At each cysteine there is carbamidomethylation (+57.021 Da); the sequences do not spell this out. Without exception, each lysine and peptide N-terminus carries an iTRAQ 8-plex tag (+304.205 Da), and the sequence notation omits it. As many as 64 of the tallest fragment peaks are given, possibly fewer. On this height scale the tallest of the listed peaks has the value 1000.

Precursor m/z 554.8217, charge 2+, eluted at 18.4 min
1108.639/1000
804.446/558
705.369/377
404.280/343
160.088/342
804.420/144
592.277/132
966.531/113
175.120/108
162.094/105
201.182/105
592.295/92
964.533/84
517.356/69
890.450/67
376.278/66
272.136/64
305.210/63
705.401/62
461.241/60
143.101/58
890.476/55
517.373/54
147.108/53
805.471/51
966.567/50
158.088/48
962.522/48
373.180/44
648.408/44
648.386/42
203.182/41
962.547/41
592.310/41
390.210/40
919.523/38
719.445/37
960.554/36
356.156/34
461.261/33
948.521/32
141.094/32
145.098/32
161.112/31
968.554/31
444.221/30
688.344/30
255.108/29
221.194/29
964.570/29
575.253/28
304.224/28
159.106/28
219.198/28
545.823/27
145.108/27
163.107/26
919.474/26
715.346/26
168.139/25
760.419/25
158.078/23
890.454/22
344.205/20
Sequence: VLMATNR
Match confidence: 55%
Competing matches: VIMATNR (45%)
I/L variants: identical fragment masses.
Neutral mass: 1107.629 Da
Ion assignments (top candidate):
175.120,y1
390.210,y3
461.241,y4
592.295,y5
705.369,y6
404.280,b1
517.373,b2
648.408,b3
719.445,b4
272.136,y2-NH3
373.180,y3-NH3
444.221,y4-NH3
575.253,y5-NH3
688.344,y6-NH3
545.823,precursor-H2O++

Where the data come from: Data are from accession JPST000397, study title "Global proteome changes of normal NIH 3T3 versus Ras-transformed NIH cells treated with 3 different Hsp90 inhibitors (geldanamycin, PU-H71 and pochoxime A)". The sample was taken from Mus musculus. Digestion of the proteins employed trypsin. The mass spectrometer used for acquisition was TripleTOF 5600.